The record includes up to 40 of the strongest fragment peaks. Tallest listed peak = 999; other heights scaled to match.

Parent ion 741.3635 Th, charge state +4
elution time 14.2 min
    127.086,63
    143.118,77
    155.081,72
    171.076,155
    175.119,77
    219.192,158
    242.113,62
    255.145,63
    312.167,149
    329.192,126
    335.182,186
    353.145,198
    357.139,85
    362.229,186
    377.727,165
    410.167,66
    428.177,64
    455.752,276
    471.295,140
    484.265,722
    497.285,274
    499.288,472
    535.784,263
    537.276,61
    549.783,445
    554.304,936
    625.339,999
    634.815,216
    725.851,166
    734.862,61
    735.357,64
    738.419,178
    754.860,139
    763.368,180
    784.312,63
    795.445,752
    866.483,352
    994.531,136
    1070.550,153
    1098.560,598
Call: [iTRAQ8plex]-GHP[Oxidation]GLQGMP[Oxidation]GP[Oxidation]SGPSGDSGAAGIAGPAGPR
Est. probability: 0.70
Not ruled out: something unlisted - 0.30
Peak labels: y1 = 175.119, y3 = 329.192, y5 = 497.285, y6 = 554.304, y7 = 625.339, y8 = 738.419, y9 = 795.445, y10 = 866.483, y12 = 994.531, b1 = 362.229, b2 = 499.288, b4^2 = 335.182, b6^2 = 455.752, b7^2 = 484.265, b8 = 1098.560, b8^2 = 549.783, b10^2 = 634.815, b12^2 = 734.862, b13^2 = 763.368, y2-NH3 = 255.145, y3-NH3 = 312.167, y6-NH3 = 537.276, b12-H2O^2 = 725.851, b13-NH3^2 = 754.860, a2 = 471.295, int(GP-CO) = 127.086, int(GP) = 155.081, int(P[Oxidation]G) = 171.076, int(SGP) = 242.113, int(PSGD) = 357.139, int(P[Oxidation]GP[Oxidation]SG) = 428.177

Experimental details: The sample was obtained from Ctenopharyngodon idella. The digestion used trypsin. Acquisition instrument: Q Exactive.